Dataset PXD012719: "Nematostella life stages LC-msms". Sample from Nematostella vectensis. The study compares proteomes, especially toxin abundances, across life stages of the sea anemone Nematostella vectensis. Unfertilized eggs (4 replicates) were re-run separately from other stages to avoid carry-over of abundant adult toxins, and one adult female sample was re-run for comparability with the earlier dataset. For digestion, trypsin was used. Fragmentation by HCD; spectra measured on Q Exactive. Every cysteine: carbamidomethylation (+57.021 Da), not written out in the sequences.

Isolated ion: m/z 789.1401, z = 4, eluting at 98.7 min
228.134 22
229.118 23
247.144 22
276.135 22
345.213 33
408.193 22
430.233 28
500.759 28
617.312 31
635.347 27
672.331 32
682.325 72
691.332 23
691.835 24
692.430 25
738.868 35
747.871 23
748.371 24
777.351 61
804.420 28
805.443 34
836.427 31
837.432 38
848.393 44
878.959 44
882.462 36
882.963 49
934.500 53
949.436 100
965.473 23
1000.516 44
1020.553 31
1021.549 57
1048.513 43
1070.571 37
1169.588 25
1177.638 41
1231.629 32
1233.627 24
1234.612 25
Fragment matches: {"345.213": "y3 +PTK", "777.351": "y7", "848.393": "y8 +A", "949.436": "y9 +T", "1048.513": "y10 +V", "691.332": "b12++", "747.871": "b13++ +L", "804.420": "b14++ +L", "882.462": "b15++ +K[+27.9949]", "682.325": "b12-H2O++", "738.868": "b13-H2O++", "691.835": "b12++ isotope", "748.371": "b13++ isotope", "882.963": "b15++ isotope"}
Sequence: ALMDHHIYLEGTLLK[+27.9949]PNMVTAGQSCPTK (0.40)